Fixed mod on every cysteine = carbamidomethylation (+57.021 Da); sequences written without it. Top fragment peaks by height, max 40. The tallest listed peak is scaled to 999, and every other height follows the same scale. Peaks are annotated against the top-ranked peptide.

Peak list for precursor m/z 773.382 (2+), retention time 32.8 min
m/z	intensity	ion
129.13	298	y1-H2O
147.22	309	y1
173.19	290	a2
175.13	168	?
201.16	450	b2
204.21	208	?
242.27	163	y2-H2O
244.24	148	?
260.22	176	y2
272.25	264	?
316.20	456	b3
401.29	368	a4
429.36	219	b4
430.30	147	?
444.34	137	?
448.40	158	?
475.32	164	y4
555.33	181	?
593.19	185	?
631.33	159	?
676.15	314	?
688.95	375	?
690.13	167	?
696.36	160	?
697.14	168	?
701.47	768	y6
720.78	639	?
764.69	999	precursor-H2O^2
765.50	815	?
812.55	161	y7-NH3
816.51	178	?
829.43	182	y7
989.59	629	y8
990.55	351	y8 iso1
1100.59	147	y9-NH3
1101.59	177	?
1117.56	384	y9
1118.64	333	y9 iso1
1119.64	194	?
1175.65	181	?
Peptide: LSDIQCQPESQLK
Estimated confidence: almost certain
Alternatives: none
PTMs: only the fixed ones
Formula: C64H108N18O24S
Calculated mass: 1544.7505 Da
Bonds covered: 9 of 12
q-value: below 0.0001
Measured neutral mass: 1544.749 Da

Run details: In terms of species, the sample is from Arabidopsis thaliana. Conditions of this sample: material: seedlings; time: 10 days old. Protease for the digest: trypsin. MS used: Orbitrap Fusion. Fragments were measured at unit resolution, so match them within 0.5 m/z.